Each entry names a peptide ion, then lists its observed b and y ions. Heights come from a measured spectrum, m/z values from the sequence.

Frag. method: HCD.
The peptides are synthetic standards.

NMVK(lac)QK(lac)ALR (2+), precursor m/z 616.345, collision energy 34
175.119 40 y1
246.091 35 b2
288.203 9 y2
345.159 21 b3
359.240 16 y3
444.269 10 y6^2+
493.803 5 y7^2+
545.275 2 b4
559.356 20 y4
687.415 50 y5
887.531 100 y6
986.599 73 y7
1117.640 3 y8

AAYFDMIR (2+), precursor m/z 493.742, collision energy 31
143.081 39 b2
175.119 96 y1
288.203 76 y2
306.145 16 b3
341.173 10 y5^2+
419.243 56 y3
422.705 3 y6^2+
458.223 1 y7^2+
534.270 91 y4
568.240 1 b5
681.339 100 y5
844.402 83 y6
915.439 8 y7

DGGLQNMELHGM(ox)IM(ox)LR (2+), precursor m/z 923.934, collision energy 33
173.056 16 b2
175.119 52 y1
230.077 100 b3
288.203 18 y2
343.161 51 b4
435.238 17 y3
471.220 20 b5
548.323 12 y4
585.263 12 b6
650.276 12 b12^2+
716.303 23 b7
752.379 38 y6
845.346 16 b8
866.421 9 y15^2+
889.438 39 y7
958.430 9 b9
1002.522 39 y8
1095.489 24 b10
1131.565 15 y9
1152.510 12 b11
1262.605 15 y10
1412.630 5 b13

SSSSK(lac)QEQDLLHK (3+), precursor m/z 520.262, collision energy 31
147.113 57 y1
175.071 100 b2
255.674 6 y4^2+
262.103 3 b3
275.129 4 b5^2+
284.172 73 y2
349.135 4 b4
377.216 2 y6^2+
397.256 22 y3
403.680 1 b7^2+
441.738 5 y7^2+
505.767 5 y8^2+
510.340 17 y4
525.223 4 b9^2+
549.251 5 b5
605.825 37 y9^2+
625.367 40 y5
649.341 31 y10^2+
677.310 3 b6
692.857 43 y11^2+
736.373 35 y12^2+
753.425 25 y6
806.353 1 b7
882.468 46 y7
1010.527 29 y8
1049.438 1 b9
1162.522 1 b10
1210.643 3 y9

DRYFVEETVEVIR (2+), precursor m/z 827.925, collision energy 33
175.119 59 y1
272.135 8 b2
288.203 11 y2
387.271 13 y3
681.336 7 b5
716.430 11 y6
770.412 100 y12^2+
810.378 8 b6
845.473 16 y7
939.421 10 b7
974.515 23 y8
1040.468 8 b8
1073.584 20 y9
1139.537 4 b9
1220.652 26 y10
1268.579 32 b10
1367.648 12 b11
1383.715 20 y11
1480.732 10 b12

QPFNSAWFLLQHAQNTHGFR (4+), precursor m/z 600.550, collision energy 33
175.119 39 y1
287.144 17 y7^3+
356.509 10 y9^3+
379.209 39 y3
465.731 26 y8^2+
516.268 27 y4
534.260 100 y9^2+
598.289 20 y10^2+
654.831 41 y11^2+
711.373 47 y12^2+
731.358 33 y6
784.908 62 y13^2+
859.417 30 y7
877.947 34 y14^2+
930.454 57 y8
1067.513 39 y9
1195.572 17 y10

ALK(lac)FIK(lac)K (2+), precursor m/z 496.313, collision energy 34
147.113 28 y1
185.128 28 b2
347.229 100 y2
385.245 33 b3
404.252 23 y5^2+
460.313 48 y3
460.794 8 y6^2+
532.313 4 b4
607.381 95 y4
807.497 98 y5
920.582 5 y6

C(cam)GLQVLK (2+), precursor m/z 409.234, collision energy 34
147.113 100 y1
218.059 39 b2
260.197 63 y2
331.143 49 b3
359.265 28 y3
459.202 27 b4
487.324 12 y4
600.408 10 y5
657.429 30 y6